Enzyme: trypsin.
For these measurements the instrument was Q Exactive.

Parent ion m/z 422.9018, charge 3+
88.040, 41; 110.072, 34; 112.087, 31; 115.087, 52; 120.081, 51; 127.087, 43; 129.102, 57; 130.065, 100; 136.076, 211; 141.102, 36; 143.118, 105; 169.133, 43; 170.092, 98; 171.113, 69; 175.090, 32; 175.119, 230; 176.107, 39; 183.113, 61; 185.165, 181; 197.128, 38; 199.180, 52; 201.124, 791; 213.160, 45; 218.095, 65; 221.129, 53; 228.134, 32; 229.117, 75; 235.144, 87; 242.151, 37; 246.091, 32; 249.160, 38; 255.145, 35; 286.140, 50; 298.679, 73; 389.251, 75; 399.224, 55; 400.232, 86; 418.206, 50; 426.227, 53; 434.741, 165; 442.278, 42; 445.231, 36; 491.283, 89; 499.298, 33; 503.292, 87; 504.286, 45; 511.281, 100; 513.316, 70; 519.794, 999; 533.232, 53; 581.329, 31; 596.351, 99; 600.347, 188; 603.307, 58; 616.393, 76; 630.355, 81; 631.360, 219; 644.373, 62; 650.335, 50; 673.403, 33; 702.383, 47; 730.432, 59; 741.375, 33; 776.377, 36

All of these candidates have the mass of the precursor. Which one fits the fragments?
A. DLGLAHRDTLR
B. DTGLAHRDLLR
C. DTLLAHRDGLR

Option A, DLGLAHRDTLR.

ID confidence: firm
Ions assigned:
- y1, 175.119
- y3, 389.251
- y7^2, 434.741
- y8^2, 491.283
- y9^2, 519.794
- b2, 229.117
- b3, 286.140
- b4, 399.224
- y7-NH3^2, 426.227
- y9-NH3^2, 511.281
- a1, 88.040
- a2, 201.124
- internal LG-CO, 143.118
- internal LG, 171.113
- internal GLA, 242.151
- imm H, 110.072
- imm R-NH3, 112.087